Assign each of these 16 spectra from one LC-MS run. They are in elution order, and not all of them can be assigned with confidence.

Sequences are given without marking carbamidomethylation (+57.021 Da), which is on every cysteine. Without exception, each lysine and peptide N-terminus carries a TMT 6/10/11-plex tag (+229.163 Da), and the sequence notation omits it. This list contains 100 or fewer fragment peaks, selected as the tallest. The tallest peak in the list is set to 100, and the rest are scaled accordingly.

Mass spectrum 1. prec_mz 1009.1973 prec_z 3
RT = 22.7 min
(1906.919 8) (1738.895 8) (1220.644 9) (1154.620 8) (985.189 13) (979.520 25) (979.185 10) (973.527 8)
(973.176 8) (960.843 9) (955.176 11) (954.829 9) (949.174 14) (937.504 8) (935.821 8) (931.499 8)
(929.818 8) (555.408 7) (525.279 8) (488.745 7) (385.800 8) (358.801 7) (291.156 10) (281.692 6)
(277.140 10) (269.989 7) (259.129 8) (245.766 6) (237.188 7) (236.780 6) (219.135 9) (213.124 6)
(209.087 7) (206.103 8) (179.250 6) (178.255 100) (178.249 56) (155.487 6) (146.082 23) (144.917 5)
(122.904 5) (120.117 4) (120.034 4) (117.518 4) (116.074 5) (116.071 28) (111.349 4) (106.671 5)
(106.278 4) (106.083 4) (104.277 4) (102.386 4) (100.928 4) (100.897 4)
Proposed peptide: unknown
Observed mass: 3024.570 Da

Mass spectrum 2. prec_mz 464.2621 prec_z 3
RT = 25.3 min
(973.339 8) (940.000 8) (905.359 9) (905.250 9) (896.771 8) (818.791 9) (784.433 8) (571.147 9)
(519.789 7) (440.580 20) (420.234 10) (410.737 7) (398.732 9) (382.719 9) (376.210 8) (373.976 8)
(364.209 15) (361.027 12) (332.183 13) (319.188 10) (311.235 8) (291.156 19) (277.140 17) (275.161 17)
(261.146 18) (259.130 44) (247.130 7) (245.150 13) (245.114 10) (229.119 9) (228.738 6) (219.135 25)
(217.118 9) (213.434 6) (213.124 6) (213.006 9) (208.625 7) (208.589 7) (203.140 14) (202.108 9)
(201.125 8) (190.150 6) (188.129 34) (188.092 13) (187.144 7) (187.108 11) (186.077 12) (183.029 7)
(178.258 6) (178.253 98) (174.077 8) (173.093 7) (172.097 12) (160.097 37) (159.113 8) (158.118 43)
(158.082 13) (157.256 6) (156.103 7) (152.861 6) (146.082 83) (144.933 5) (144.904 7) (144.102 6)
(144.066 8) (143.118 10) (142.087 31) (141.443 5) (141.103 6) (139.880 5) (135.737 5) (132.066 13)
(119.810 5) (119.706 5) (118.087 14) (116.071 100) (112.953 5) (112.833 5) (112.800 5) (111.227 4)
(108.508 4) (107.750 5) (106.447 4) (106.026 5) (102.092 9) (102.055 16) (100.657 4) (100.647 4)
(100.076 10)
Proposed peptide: no reliable match
Observed mass: 1389.764 Da

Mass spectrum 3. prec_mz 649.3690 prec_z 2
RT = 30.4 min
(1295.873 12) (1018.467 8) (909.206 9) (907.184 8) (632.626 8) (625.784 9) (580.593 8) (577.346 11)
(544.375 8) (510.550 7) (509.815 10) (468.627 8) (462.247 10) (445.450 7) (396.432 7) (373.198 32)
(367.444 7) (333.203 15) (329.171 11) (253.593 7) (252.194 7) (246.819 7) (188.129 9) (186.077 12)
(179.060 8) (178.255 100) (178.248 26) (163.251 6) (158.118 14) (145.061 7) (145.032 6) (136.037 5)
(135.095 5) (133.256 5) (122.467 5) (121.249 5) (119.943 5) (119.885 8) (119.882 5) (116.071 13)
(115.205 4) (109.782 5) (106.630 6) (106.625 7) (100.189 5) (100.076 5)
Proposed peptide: no peptide assigned
Observed mass: 1296.723 Da

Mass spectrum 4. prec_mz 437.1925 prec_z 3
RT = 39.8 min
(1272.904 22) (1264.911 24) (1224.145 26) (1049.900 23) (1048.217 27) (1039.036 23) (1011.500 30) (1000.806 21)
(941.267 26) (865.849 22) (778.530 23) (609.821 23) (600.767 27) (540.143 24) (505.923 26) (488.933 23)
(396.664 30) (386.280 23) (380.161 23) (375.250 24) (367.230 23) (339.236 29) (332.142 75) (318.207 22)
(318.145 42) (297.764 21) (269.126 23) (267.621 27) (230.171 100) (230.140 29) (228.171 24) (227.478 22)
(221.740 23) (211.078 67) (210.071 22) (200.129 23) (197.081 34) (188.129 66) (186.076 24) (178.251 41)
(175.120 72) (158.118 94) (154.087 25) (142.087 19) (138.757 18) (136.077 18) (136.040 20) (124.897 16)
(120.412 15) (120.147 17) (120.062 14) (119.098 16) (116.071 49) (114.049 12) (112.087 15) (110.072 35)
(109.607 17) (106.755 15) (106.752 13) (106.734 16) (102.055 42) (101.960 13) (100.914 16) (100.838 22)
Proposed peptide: unassigned
Observed mass: 1308.556 Da

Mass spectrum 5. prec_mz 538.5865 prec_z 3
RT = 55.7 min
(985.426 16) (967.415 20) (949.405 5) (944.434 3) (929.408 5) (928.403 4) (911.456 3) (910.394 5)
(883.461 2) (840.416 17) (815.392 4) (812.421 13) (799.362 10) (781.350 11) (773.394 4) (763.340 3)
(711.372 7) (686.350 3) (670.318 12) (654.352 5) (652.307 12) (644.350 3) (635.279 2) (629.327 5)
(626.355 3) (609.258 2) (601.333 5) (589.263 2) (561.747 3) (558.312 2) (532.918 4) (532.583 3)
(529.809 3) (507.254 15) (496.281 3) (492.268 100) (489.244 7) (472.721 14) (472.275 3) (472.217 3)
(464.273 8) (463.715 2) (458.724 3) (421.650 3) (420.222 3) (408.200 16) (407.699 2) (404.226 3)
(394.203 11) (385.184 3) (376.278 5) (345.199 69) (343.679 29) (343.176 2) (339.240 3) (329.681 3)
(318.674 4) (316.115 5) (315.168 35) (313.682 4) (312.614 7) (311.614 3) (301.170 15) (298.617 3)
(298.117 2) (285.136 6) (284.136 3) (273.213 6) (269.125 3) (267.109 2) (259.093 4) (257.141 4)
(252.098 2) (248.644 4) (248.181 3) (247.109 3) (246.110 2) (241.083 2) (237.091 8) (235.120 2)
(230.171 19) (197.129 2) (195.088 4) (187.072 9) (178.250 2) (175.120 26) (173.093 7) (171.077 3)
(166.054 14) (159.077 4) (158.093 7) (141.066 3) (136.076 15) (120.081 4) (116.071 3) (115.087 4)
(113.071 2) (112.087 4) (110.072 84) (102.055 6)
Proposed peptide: no peptide assigned
Observed mass: 1612.738 Da

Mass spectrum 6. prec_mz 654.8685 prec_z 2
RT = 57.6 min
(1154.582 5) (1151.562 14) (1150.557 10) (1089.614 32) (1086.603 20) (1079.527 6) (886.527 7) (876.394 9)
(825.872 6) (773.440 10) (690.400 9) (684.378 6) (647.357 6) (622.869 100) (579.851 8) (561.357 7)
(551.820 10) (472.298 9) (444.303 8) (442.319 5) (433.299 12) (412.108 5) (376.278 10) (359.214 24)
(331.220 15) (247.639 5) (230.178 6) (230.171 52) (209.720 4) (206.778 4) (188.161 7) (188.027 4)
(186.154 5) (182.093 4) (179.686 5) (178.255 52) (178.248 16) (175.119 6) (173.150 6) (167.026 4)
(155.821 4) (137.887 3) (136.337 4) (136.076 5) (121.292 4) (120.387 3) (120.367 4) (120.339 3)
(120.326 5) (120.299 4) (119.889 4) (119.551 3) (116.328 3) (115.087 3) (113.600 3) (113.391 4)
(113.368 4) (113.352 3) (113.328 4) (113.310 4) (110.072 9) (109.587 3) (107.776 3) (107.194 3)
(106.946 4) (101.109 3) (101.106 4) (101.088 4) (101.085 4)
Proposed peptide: ELM[Oxidation]EQGK [good, 85%]; else something unlisted [speculative, 15%]
Calculated monoisotopic mass: 1307.7161 Da; Intensity explained: 42%; Backbone bonds with an ion: 6 of 6; From protein: Molybdopterin oxidoreductase (Dhaf_2346, B8FTE3); Observed mass: 1307.722 Da
Peak annotations: 376.278: y1, 433.299: y2, 561.357: y3, 690.400: y4, 359.214: b1, 472.298: b2, 773.440: y5-CH4SO, 886.527: y6-CH4SO, 684.378: b4-CH4SO, 331.220: a1, 444.303: a2, 622.869: precursor-CH4SO++, 230.171: whole tag

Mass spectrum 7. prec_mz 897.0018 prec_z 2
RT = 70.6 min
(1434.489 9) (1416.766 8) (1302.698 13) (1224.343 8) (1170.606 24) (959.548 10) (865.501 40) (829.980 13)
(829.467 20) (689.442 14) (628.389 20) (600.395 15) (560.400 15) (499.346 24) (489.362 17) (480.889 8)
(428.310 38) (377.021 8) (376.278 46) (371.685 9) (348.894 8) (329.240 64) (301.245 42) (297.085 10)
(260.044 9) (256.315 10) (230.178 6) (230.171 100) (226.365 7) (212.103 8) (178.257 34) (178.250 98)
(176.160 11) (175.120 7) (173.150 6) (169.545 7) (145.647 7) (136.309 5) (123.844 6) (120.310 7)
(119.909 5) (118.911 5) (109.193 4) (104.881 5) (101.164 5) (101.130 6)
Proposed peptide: VVAEM[Oxidation]NNTEAIK [firm, 98%]
Calculated monoisotopic mass: 1791.9806 Da; Intensity explained: 47%; Backbone bonds with an ion: 8 of 11; From protein: Transcriptional regulator, LysR family (Dhaf_1115, B8FZV1); Observed mass: 1791.989 Da
Peak annotations: 376.278: y1, 489.362: y2, 560.400: y3, 689.442: y4, 329.240: b1, 428.310: b2, 499.346: b3, 628.389: b4, 301.245: a1, 600.395: a4, 230.171: whole tag

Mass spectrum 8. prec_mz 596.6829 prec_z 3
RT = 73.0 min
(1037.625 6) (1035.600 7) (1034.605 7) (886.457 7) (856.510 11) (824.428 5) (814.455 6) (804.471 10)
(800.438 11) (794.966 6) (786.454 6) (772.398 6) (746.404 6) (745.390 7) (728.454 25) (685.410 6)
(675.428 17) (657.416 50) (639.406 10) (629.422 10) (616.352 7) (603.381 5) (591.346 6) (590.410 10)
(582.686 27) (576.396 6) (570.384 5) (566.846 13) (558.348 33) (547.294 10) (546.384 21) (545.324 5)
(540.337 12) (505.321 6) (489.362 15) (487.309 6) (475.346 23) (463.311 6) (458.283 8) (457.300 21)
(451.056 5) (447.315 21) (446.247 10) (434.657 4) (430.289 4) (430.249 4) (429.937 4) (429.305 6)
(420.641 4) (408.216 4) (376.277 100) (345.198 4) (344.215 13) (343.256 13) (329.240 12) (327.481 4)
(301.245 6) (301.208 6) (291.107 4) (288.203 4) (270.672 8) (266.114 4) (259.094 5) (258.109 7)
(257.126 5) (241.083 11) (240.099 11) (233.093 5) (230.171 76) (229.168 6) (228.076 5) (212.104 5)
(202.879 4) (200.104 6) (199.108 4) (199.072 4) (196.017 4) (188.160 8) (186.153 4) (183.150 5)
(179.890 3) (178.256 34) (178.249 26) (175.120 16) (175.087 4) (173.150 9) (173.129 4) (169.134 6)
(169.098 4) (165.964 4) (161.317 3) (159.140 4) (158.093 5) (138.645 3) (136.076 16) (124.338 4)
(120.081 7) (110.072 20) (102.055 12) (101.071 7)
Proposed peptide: NITVAQQEEAVK [firm, 99%]
Calculated monoisotopic mass: 1787.0195 Da; Intensity explained: 43%; Backbone bonds with an ion: 11 of 11; From protein: Cobalamin B12-binding domain protein (Dhaf_0906, B8FY82); Observed mass: 1787.027 Da
Peak annotations: 376.277: y1, 475.346: y2, 546.384: y3, 675.428: y4, 804.471: y5, 344.215: b1, 457.300: b2, 558.348: b3, 657.416: b4, 728.454: b5, 856.510: b6, 786.454: y5-H2O, 540.337: b3-H2O, 639.406: b4-H2O, 429.305: a2, 629.422: a4, 101.071: Imm-Q, 102.055: Imm-E, 230.171: whole tag

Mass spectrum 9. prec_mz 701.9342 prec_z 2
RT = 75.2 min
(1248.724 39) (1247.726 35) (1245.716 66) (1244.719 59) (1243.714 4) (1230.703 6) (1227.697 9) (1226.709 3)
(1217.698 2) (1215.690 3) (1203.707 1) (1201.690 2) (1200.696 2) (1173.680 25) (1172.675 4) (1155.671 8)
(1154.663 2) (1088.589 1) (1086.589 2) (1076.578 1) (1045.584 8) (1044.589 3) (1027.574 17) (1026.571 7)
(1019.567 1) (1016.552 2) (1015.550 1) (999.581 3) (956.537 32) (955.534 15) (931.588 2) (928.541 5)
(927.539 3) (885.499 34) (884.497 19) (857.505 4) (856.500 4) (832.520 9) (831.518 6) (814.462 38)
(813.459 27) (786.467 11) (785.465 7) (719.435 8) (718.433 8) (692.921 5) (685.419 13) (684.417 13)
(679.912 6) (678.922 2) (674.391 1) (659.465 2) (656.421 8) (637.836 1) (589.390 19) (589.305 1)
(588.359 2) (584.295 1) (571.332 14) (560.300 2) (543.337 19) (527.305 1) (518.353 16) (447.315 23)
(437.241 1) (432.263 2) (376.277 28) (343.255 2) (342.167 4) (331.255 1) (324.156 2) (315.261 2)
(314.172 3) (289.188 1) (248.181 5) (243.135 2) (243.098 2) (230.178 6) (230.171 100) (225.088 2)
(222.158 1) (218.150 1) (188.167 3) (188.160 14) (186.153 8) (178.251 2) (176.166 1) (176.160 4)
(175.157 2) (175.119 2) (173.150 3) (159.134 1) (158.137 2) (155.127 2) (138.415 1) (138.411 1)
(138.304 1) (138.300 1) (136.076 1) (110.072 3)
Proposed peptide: none found
Observed mass: 1401.854 Da

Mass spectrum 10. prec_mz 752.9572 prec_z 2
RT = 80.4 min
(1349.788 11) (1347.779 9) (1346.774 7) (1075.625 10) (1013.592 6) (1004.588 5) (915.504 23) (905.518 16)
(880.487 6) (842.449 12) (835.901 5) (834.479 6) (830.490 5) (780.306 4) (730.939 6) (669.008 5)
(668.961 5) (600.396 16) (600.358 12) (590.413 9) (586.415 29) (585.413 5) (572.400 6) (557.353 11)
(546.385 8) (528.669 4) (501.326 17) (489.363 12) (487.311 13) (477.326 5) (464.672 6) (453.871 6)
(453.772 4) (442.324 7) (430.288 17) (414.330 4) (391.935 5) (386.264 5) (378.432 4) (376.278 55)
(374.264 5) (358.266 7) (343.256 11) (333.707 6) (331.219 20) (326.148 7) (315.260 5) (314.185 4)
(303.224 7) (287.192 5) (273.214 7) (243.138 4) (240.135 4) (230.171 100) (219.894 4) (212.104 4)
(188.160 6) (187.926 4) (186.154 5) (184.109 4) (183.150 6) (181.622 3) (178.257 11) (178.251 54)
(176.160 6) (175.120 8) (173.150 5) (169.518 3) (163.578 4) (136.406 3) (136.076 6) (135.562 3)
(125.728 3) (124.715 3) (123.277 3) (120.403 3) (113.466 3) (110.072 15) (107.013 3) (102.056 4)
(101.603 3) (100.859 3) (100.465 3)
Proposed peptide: unknown
Observed mass: 1503.900 Da

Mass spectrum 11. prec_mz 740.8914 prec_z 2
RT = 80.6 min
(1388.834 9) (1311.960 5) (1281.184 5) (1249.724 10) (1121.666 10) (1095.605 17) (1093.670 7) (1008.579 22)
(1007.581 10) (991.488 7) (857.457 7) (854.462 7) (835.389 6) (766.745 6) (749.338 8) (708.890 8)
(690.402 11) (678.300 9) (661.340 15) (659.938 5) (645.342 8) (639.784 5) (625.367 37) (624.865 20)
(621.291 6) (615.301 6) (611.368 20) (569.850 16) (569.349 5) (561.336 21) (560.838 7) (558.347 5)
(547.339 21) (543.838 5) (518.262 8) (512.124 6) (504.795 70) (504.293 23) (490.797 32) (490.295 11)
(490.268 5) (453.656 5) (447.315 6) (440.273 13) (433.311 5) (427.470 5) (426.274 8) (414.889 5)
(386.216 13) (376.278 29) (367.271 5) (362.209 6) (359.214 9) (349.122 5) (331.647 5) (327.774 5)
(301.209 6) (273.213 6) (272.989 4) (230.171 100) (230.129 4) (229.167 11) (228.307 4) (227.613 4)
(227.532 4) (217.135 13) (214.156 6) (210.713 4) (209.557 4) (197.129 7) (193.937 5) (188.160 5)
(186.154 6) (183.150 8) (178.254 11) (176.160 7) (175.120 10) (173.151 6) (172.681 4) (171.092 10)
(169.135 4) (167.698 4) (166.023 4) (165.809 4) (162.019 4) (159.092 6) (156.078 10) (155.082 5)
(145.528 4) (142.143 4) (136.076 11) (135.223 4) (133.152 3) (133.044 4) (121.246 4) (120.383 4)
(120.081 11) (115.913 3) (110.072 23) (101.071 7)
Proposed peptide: no reliable match
Observed mass: 1479.768 Da

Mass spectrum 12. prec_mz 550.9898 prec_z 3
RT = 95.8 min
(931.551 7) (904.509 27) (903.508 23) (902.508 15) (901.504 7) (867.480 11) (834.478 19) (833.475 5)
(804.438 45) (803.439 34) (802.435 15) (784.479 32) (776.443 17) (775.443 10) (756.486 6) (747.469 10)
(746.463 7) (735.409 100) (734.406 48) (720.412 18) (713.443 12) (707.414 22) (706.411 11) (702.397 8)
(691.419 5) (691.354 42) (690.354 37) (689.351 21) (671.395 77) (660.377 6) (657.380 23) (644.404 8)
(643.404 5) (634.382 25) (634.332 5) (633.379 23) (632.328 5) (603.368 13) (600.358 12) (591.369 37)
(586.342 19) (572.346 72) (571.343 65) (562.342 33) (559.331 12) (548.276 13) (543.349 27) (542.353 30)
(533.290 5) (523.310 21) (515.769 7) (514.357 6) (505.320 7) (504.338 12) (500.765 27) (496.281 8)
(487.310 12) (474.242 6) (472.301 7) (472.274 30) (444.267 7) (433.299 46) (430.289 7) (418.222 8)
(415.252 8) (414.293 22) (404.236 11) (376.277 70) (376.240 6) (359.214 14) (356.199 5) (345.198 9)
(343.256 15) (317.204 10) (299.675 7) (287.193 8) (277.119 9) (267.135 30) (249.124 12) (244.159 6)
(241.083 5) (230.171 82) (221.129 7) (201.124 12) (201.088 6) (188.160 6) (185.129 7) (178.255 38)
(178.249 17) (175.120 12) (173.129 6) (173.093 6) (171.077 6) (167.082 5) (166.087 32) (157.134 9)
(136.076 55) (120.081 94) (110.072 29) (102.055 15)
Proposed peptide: LAQELFESQK [firm, 99%]
Calculated monoisotopic mass: 1649.9394 Da; Intensity explained: 28%; Backbone bonds with an ion: 9 of 9; From protein: Diguanylate cyclase (Dhaf_4666, B8FXR2); Observed mass: 1649.948 Da
Peak annotations: 376.277: y1, 504.338: y2, 591.369: y3, 720.412: y4, 867.480: y5, 343.256: b1, 414.293: b2, 542.353: b3, 671.395: b4, 784.479: b5, 931.551: b6, 487.310: y2-NH3, 244.159: y2-NH3++, 702.397: y4-H2O, 514.357: a3, 643.404: a4, 756.486: a5, 102.055: Imm-E, 120.081: Imm-F, 230.171: whole tag
Apparently also in the isolation window: EICGLVLAEGK/3 at m/z 549.66, with 433.299: y2, 472.301: b2, 562.342: y3, 632.328: b3, 633.379: y4, 689.351: b4, 746.463: y5, 802.435: b5, 901.504: b6

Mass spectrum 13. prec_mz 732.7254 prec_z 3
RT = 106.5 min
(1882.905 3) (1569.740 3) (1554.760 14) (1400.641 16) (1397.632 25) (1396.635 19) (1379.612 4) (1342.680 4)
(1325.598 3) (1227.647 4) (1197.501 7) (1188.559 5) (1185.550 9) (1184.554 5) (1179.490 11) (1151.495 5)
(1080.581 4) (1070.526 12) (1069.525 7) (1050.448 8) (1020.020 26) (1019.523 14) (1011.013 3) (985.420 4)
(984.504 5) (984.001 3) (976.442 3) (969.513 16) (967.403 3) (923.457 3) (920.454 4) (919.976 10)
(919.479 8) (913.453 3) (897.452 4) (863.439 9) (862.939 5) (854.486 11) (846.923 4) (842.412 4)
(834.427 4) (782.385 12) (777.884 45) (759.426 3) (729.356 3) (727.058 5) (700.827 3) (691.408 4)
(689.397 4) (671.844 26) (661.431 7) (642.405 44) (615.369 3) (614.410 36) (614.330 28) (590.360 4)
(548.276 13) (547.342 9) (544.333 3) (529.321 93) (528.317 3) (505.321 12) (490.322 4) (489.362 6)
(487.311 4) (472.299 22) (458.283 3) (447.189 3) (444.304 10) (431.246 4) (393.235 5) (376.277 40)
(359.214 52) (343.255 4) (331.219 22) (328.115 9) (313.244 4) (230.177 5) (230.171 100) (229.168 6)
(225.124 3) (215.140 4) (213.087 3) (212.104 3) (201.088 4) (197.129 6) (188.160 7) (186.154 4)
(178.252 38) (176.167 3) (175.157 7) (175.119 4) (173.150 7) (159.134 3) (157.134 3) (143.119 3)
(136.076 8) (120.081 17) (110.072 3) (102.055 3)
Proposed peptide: not identified
Observed mass: 2195.154 Da

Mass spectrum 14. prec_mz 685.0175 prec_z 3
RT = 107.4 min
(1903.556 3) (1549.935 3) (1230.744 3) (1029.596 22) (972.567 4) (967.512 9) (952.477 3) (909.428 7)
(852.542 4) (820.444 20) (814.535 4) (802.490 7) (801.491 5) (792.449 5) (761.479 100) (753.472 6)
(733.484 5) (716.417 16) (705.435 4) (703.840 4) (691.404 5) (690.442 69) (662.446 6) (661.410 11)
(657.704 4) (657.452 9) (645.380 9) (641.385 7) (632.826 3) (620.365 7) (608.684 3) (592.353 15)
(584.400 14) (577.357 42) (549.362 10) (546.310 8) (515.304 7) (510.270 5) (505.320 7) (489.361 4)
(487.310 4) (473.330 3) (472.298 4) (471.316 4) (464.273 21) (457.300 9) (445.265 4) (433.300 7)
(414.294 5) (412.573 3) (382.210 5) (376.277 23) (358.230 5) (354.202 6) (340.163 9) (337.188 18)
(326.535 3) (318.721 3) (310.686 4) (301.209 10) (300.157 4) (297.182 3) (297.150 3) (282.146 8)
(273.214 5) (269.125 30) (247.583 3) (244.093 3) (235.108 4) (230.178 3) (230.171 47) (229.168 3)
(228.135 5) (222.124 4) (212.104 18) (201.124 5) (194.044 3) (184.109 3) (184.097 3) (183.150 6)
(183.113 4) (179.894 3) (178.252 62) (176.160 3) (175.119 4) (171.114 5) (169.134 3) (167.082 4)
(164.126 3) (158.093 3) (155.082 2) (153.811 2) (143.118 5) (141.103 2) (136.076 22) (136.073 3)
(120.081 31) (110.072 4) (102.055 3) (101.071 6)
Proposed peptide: not identified
Observed mass: 2052.031 Da

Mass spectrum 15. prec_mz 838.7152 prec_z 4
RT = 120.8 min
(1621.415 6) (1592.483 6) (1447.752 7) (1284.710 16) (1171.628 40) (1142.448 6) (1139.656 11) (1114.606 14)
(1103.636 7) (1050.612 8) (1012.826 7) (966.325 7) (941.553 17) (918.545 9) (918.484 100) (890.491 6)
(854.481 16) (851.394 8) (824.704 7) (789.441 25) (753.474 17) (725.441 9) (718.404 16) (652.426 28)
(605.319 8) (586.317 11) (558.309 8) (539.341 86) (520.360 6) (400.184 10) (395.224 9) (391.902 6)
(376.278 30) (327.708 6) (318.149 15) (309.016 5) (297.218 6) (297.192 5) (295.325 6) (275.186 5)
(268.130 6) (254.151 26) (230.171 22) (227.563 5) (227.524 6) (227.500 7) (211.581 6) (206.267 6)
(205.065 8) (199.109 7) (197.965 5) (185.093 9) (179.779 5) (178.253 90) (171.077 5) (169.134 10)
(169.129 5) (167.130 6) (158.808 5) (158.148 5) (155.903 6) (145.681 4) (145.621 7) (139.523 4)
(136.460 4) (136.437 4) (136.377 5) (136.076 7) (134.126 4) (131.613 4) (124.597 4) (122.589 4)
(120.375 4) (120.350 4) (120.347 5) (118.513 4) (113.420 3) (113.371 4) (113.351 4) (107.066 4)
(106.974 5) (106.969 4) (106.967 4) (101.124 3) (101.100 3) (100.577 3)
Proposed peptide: VM[Oxidation]EIAEPVGLLM[Oxidation]GIVPSTNPTSTTIYK [firm, 99%]
Calculated monoisotopic mass: 3350.8123 Da; Intensity explained: 57%; Backbone bonds with an ion: 13 of 26; From protein: Acetaldehyde dehydrogenase (Acetylating) (Dhaf_4892, B8G0F0); Observed mass: 3350.832 Da
Peak annotations: 376.278: y1, 539.341: y2, 652.426: y3, 753.474: y4, 941.553: y6, 1139.656: y8, 605.319: b3, 718.404: b4, 789.441: b5, 918.484: b6, 1114.606: b8, 1171.628: b9, 1284.710: b10, 725.441: b5-CH4SO, 854.481: b6-CH4SO, 1050.612: b8-CH4SO, 890.491: a6, 185.093: int(PS), 199.109: int(PT), 205.065: int(M[Oxidation]G), 254.151: int(PVG), 318.149: int(LM[Oxidation]G), 400.184: int(PSTN), 136.076: Imm-Y, 230.171: whole tag

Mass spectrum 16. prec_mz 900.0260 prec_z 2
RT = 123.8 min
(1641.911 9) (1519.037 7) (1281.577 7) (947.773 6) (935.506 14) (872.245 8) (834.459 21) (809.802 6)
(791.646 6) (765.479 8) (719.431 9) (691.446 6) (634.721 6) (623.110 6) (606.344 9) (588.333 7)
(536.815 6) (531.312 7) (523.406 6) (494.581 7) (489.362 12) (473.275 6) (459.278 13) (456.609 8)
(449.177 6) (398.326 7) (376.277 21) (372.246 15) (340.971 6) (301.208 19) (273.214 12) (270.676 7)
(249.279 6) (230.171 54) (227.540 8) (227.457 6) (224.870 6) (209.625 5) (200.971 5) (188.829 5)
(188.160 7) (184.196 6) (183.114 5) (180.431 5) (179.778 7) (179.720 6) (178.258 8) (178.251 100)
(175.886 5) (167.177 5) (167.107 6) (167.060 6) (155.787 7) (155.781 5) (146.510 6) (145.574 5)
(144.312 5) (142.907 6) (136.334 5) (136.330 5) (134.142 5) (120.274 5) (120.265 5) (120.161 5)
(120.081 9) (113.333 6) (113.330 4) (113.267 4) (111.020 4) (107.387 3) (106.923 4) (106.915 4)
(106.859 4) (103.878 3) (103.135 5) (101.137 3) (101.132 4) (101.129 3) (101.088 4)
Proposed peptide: AASFLDTVFELK [firm, 99%]
Calculated monoisotopic mass: 1798.0282 Da; Intensity explained: 33%; Backbone bonds with an ion: 10 of 11; From protein: Metal dependent phosphohydrolase (Dhaf_3619, B8FQU9); Observed mass: 1798.037 Da
Peak annotations: 376.277: y1, 489.362: y2, 765.479: y4, 301.208: b1, 372.246: b2, 459.278: b3, 606.344: b4, 719.431: b5, 834.459: b6, 935.506: b7, 588.333: b4-H2O, 273.214: a1, 120.081: Imm-F, 230.171: whole tag

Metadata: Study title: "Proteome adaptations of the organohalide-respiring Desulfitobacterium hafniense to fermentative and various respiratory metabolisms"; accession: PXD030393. The sample derives from Desulfitobacterium hafniense DCB-2. Experimental condition: strain: DCB-2; material: cells; extract: OFF-Gel peptide fraction; fraction: 02. Digestion was done with trypsin. Spectra were recorded on Orbitrap Fusion Lumos using HCD fragmentation.